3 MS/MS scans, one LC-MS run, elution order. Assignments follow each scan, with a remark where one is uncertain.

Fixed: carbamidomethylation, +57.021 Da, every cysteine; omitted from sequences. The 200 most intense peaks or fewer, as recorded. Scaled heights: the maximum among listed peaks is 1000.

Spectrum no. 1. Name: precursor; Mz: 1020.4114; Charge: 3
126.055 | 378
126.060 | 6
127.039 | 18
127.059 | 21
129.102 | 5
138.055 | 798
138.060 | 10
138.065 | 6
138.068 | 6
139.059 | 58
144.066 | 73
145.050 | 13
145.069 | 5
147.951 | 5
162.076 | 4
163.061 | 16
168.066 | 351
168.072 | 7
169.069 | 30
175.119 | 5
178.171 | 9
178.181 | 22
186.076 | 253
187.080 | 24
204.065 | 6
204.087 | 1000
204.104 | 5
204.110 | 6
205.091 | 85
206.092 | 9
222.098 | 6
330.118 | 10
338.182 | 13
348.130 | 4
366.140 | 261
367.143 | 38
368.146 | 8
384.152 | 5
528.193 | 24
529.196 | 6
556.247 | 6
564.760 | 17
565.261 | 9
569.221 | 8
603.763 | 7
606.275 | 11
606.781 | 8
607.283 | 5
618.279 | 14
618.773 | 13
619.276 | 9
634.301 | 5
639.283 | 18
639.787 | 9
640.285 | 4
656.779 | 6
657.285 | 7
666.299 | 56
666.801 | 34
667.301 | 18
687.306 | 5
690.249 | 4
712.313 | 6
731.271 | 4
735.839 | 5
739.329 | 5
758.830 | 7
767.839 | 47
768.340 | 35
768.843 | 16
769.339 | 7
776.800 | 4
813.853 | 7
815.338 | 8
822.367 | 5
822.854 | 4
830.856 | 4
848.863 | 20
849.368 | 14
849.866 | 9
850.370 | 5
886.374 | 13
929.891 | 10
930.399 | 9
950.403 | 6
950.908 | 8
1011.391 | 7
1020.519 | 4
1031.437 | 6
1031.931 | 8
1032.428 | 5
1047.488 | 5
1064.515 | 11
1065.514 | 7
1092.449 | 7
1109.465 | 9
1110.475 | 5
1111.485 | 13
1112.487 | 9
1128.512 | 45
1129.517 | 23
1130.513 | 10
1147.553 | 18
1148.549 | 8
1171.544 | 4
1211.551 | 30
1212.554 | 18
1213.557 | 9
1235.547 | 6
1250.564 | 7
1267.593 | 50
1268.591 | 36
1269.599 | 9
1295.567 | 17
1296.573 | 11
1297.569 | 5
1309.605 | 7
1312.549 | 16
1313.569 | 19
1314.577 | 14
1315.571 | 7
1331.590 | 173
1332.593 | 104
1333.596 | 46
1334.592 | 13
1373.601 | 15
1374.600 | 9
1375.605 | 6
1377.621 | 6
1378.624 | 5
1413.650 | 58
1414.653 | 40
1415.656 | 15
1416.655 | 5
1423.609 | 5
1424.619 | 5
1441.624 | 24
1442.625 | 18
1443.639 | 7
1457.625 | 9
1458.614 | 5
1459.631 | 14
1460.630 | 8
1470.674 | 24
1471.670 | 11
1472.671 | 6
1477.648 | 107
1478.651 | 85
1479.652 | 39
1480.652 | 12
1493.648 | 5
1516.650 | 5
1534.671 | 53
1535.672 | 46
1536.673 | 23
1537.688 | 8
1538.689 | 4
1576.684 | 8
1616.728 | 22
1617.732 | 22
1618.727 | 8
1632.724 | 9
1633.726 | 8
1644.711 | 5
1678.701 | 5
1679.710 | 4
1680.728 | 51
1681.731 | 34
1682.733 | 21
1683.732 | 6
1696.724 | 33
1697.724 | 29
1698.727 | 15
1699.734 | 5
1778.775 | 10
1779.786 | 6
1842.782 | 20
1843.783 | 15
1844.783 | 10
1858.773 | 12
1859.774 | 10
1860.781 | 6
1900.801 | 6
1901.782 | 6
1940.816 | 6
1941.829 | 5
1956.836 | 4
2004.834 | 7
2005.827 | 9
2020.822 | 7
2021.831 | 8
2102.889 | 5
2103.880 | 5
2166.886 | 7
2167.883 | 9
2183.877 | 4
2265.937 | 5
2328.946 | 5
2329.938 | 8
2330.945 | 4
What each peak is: 338.182 y2, 886.374 y7, 138.055 oxonium HexNAc fragment, 144.066 oxonium HexNAc fragment, 168.066 oxonium HexNAc-2H2O, 186.076 oxonium HexNAc-H2O, 204.087 oxonium HexNAc, 366.140 oxonium HexHexNAc, 528.193 oxonium Hex2HexNAc, 564.760 Y0²⁺, 666.299 Y1²⁺, 767.839 Y2²⁺, 848.863 Y3²⁺, 1128.512 Y0, 1331.590 Y1, 1477.648 Y1+Fuc, 1534.671 Y2, 1680.728 Y2+Fuc, 1696.724 Y3, 1858.773 Y4, 145.069 oxonium HexNAc fragment 13C, 169.069 oxonium HexNAc-2H2O 13C, 187.080 oxonium HexNAc-H2O 13C, 205.091 oxonium HexNAc 13C, 206.092 oxonium HexNAc 13C2, 367.143 oxonium HexHexNAc 13C, 368.146 oxonium HexHexNAc 13C2, 529.196 oxonium Hex2HexNAc 13C, 565.261 Y0²⁺ 13C, 666.801 Y1²⁺ 13C, 667.301 Y1²⁺ 13C2, 768.340 Y2²⁺ 13C, 768.843 Y2²⁺ 13C2, 769.339 Y2²⁺ 13C3, 849.368 Y3²⁺ 13C, 849.866 Y3²⁺ 13C2, 850.370 Y3²⁺ 13C3, 1129.517 Y0 13C, 1130.513 Y0 13C2, 1332.593 Y1 13C, 1333.596 Y1 13C2, 1334.592 Y1 13C3, 1478.651 Y1+Fuc 13C, 1479.652 Y1+Fuc 13C2, 1480.652 Y1+Fuc 13C3, 1535.672 Y2 13C, 1536.673 Y2 13C2, 1537.688 Y2 13C3, 1681.731 Y2+Fuc 13C, 1682.733 Y2+Fuc 13C2, 1683.732 Y2+Fuc 13C3, 1697.724 Y3 13C, 1698.727 Y3 13C2, 1699.734 Y3 13C3, 1859.774 Y4 13C, 1860.781 Y4 13C2
Putative peptide: KN[+1930.6923]ASNM[+15.9949]EYR
Certainty: 0.90
Mods: an N-glycan of composition HexNAc4Hex6Fuc1 on N2 and oxidation on M6
Intensity explained: 70%
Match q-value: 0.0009

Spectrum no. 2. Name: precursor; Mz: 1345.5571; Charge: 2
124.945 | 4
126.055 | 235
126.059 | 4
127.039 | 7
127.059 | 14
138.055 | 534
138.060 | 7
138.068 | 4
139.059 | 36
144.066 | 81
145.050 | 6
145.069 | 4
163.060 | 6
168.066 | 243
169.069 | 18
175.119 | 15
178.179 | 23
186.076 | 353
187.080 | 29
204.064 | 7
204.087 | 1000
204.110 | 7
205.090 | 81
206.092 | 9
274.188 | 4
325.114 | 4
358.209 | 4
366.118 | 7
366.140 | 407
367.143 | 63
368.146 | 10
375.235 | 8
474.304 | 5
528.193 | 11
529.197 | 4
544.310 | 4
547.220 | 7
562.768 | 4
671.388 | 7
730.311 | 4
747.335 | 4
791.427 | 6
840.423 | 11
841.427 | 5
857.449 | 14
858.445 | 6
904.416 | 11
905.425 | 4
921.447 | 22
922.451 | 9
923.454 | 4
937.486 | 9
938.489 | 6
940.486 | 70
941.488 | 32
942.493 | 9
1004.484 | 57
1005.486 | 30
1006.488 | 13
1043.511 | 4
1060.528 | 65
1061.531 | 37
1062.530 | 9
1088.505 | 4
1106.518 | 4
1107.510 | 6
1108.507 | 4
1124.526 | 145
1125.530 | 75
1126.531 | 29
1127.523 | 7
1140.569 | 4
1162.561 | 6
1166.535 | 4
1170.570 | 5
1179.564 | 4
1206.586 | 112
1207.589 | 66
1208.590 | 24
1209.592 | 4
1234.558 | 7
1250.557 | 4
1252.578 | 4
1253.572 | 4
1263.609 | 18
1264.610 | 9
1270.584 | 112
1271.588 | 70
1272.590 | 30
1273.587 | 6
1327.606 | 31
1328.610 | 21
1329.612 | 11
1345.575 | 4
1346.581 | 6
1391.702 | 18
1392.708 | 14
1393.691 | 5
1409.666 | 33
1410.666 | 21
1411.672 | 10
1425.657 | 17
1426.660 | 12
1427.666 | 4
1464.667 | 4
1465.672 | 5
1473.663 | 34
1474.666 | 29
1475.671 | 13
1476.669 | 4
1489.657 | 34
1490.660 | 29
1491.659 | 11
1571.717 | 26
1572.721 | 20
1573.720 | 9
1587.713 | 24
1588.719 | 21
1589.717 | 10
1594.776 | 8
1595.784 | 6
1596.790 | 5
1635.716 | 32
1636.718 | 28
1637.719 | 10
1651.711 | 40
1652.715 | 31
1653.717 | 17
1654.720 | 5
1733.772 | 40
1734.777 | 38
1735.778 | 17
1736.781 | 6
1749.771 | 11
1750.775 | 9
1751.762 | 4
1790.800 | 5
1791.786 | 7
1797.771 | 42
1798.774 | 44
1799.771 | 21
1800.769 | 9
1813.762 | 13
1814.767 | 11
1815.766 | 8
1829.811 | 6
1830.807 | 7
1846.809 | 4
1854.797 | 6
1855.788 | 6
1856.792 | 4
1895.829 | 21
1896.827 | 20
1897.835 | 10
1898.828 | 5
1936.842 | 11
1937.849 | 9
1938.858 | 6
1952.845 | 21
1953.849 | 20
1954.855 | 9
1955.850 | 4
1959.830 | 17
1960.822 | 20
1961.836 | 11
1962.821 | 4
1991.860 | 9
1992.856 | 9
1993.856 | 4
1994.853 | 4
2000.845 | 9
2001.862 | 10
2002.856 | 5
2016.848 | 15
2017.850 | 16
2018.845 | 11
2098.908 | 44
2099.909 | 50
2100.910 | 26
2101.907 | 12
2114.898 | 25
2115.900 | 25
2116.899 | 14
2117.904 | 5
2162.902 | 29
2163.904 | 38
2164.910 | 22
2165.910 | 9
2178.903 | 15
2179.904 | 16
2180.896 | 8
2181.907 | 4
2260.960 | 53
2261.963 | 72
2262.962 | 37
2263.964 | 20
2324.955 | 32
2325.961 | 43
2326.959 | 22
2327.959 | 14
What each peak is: no ion series assigned
Putative peptide: unidentified

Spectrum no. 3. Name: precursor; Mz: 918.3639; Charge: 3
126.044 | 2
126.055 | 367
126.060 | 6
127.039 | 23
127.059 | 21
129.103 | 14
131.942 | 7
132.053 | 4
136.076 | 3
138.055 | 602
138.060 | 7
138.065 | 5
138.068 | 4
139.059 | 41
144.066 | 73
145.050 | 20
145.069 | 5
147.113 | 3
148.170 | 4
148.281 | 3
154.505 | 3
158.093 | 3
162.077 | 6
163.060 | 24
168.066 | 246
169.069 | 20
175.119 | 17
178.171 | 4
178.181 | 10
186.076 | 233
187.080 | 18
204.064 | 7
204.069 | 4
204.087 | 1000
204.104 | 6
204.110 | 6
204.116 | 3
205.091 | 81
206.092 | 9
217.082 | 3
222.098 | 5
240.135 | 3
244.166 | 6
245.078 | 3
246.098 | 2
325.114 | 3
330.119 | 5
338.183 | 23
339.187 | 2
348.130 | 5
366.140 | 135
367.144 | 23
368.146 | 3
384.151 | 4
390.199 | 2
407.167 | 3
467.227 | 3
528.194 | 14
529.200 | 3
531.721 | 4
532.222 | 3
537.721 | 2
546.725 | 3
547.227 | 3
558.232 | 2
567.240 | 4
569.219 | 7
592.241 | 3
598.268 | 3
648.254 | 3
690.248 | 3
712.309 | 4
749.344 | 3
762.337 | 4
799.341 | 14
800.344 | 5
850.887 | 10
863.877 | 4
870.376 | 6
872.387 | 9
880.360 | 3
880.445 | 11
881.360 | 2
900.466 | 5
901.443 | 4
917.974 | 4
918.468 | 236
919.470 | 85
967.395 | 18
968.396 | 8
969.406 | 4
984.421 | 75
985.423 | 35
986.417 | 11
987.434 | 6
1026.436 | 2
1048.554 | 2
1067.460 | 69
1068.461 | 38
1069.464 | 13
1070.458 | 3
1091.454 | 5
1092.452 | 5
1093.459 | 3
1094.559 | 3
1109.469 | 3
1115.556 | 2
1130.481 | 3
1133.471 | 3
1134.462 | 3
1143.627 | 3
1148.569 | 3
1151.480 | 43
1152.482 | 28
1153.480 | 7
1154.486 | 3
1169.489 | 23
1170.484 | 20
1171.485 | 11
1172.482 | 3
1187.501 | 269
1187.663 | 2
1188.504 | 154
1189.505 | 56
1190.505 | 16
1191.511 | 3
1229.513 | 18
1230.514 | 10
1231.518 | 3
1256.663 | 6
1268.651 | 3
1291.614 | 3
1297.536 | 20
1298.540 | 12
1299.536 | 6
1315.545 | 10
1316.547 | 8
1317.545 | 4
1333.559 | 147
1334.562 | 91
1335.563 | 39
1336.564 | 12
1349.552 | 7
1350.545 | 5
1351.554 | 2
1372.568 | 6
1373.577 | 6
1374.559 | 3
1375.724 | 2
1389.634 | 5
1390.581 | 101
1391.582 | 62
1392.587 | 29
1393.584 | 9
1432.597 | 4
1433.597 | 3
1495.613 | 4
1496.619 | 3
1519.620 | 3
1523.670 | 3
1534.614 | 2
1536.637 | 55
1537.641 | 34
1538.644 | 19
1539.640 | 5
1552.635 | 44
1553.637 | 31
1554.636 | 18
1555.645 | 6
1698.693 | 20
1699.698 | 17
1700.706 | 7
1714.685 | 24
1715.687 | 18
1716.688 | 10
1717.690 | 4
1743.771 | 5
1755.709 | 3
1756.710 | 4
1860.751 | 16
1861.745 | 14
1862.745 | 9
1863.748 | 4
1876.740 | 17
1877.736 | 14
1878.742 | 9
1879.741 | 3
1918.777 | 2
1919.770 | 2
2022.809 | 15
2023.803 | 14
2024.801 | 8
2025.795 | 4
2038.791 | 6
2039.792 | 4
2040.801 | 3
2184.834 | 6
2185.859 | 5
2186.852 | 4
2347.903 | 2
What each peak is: 175.119 y1, 338.183 y2, 799.341 y6, 138.055 oxonium HexNAc fragment, 144.066 oxonium HexNAc fragment, 168.066 oxonium HexNAc-2H2O, 186.076 oxonium HexNAc-H2O, 204.087 oxonium HexNAc, 366.140 oxonium HexHexNAc, 528.194 oxonium Hex2HexNAc, 984.421 Y0, 1187.501 Y1, 1333.559 Y1+Fuc, 1390.581 Y2, 1536.637 Y2+Fuc, 1552.635 Y3, 1714.685 Y4, 1876.740 Y5, 145.069 oxonium HexNAc fragment 13C, 169.069 oxonium HexNAc-2H2O 13C, 187.080 oxonium HexNAc-H2O 13C, 339.187 y2 13C, 367.144 oxonium HexHexNAc 13C, 368.146 oxonium HexHexNAc 13C2, 529.200 oxonium Hex2HexNAc 13C, 800.344 y6 13C, 985.423 Y0 13C, 1188.504 Y1 13C, 1189.505 Y1 13C2, 1190.505 Y1 13C3, 1334.562 Y1+Fuc 13C, 1335.563 Y1+Fuc 13C2, 1336.564 Y1+Fuc 13C3, 1391.582 Y2 13C, 1392.587 Y2 13C2, 1393.584 Y2 13C3, 1537.641 Y2+Fuc 13C, 1538.644 Y2+Fuc 13C2, 1539.640 Y2+Fuc 13C3, 1553.637 Y3 13C, 1554.636 Y3 13C2, 1555.645 Y3 13C3, 1715.687 Y4 13C, 1716.688 Y4 13C2, 1717.690 Y4 13C3, 1877.736 Y5 13C, 1878.742 Y5 13C2, 1879.741 Y5 13C3
Putative peptide: N[+1768.6395]ASNMEYR
Certainty: 0.90
Mods: an N-glycan of composition HexNAc4Hex5Fuc1 on N1
Intensity explained: 67%
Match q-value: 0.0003

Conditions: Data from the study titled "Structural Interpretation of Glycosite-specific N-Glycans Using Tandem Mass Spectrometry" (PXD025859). The peptides result from digestion with trypsin. Acquired on Orbitrap Fusion Lumos with HCD.